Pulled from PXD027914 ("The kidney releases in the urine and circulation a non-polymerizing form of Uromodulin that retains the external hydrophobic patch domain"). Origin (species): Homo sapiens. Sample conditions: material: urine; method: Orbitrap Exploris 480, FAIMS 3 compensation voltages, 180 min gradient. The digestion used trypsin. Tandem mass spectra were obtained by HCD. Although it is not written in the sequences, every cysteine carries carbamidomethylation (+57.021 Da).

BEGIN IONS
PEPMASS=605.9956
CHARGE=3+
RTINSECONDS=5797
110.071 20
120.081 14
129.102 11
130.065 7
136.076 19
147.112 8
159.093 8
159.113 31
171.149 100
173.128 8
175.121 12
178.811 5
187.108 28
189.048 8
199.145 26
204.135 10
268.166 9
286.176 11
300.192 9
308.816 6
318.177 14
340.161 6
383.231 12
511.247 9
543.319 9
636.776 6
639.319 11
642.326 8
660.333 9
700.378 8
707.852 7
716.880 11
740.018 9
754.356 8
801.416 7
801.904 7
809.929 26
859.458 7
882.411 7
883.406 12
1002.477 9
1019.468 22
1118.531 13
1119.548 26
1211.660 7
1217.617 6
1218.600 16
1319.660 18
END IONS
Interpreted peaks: 110.071 = immonium H, 129.102 = y1-H2O, 147.112 = y1, 159.093 = immonium W, 171.149 = a2, 187.108 = y2-NH3, 199.145 = b2, 204.135 = y2, 268.166 = b3-H2O, 286.176 = b3, 300.192 = int. SVL, 318.177 = y3, 707.852 = y12-NH3++, 754.356 = y6, 882.411 = y7, 1019.468 = y8, 1118.531 = y9, 1217.617 = y10
Ranking:
* VVSVLTVVHQDWLNGK, carrying a sodium ion in place of a proton (+21.982 Da) at an undetermined site (confidence 90%)
Protein: Immunoglobulin heavy constant gamma 2 (IGHG2, P01859)
Location: 181-196